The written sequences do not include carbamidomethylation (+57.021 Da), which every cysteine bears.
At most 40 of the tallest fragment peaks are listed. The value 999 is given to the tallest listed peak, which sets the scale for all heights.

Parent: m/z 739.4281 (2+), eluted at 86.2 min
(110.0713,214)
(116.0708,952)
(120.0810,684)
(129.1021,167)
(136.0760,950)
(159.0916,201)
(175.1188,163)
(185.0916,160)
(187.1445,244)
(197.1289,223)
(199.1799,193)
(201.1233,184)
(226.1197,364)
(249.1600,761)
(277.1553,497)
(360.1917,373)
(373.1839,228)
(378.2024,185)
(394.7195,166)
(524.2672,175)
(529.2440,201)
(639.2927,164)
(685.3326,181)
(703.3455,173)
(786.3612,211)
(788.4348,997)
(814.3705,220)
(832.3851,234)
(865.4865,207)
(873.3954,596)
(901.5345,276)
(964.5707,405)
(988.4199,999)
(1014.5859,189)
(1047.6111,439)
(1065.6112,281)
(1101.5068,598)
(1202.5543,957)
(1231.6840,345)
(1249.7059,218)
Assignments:
110.0713: imm. H
116.0708: y1
201.1233: b2
865.4865: b8
964.5707: b9
1047.6111: b10-H2O
1065.6112: b10
1231.6840: b12-H2O
1249.7059: b12
Ranking: {"LSLMLHGLVTPSLP": 0.90}
Mass error: +2.9 ppm | Matched intensity: 22% | Backbone bonds with an ion: 6 of 13 | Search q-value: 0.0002 | From protein: Enhancer of mRNA-decapping protein 4 (Edc4, Q3UJB9)
Likely also present: YLTLDSFDAMFR (2+), giving y1 175.1188, b2 277.1553, b3 378.2024, y4 524.2672, y5 639.2927, y6 786.3612, y7 873.3954, y8 988.4199, y9 1101.5068, y10 1202.5543

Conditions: Source organism: Mus musculus. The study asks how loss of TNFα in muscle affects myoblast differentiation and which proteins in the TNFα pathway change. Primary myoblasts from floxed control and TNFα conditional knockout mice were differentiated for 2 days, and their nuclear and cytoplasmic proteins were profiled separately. Conditions of this sample: material: primary myoblasts; genotype: floxed control (Tnf flox); time: 2 days differentiation; extract: nuclear protein fraction. The sample was digested using trypsin. Spectra from Orbitrap Exploris 480, fragmentation method HCD.